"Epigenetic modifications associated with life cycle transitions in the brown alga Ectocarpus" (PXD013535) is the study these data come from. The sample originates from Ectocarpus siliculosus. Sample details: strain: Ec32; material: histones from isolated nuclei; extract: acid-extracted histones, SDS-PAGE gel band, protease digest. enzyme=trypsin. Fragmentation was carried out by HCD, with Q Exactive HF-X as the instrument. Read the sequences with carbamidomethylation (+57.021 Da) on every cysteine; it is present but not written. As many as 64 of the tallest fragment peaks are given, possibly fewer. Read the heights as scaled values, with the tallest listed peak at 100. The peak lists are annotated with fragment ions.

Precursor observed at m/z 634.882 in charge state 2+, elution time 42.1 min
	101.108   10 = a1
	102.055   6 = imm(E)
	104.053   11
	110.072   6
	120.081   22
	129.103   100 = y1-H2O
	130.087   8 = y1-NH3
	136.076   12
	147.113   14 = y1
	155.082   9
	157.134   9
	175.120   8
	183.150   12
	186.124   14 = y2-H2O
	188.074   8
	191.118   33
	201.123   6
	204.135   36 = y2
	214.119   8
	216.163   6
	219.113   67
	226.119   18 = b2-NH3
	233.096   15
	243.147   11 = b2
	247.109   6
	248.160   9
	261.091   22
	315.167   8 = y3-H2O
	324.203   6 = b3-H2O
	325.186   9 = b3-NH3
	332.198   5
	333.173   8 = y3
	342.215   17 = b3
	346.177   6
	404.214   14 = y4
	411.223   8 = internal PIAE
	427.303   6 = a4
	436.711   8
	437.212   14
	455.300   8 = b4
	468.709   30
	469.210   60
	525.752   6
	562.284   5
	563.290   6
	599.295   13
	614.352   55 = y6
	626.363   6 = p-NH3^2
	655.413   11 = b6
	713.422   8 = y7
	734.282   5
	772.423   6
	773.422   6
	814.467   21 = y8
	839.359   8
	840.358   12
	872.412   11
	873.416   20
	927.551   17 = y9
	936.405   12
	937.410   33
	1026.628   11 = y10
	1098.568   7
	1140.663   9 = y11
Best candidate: KNVITVPIAEGK
How sure: 0.99
Elemental formula: C57H101N15O17
Theoretical neutral mass: 1267.7500 Da
Matched intensity: 45%
Bonds covered: 10 of 11
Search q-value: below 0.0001
From protein: Small ribosomal subunit protein uS5c (rps5, D1J736)
Location: 68-79
Protein's organism: Ectocarpus siliculosus
Residues the ladder does not order: P7-I8